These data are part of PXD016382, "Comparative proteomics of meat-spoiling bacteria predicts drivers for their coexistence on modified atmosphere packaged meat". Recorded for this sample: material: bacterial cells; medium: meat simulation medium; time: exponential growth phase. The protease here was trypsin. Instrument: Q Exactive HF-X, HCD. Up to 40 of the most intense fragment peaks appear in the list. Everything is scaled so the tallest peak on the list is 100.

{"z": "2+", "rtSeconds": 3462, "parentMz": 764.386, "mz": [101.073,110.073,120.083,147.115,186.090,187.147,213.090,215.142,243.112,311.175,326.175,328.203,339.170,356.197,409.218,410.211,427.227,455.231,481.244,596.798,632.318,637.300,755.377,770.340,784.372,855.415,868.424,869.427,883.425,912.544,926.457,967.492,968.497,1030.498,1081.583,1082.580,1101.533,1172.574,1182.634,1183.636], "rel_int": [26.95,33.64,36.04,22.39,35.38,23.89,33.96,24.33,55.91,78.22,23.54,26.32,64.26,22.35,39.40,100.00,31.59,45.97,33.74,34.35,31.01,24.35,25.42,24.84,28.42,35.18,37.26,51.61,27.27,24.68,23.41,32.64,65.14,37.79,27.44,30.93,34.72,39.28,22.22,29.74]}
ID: QGGIAAFIDAEHALD
Match confidence: confident, 99%
PTMs: none | Molecular formula: C67H102N18O23 | Intensity explained: 53% | Bonds covered: 8 of 14 | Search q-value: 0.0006 | Termini: one end was not made by the enzyme | Stretches of unproven order: Q1-G2, D9-E11, H12-D15
Peak assignments: [(455.231, "y4"), (770.340, "y7"), (883.425, "y8"), (1030.498, "y9"), (1101.533, "y10"), (1172.574, "y11"), (186.090, "b2"), (243.112, "b3"), (356.197, "b4"), (637.300, "y6-H2O"), (339.170, "b4-NH3"), (410.211, "b5-NH3"), (481.244, "b6-NH3"), (596.798, "b12-H2O++"), (632.318, "b13-H2O++"), (101.073, "a1"), (328.203, "a4"), (755.377, "prec-H2O++"), (110.073, "Imm-H"), (120.083, "Imm-F")]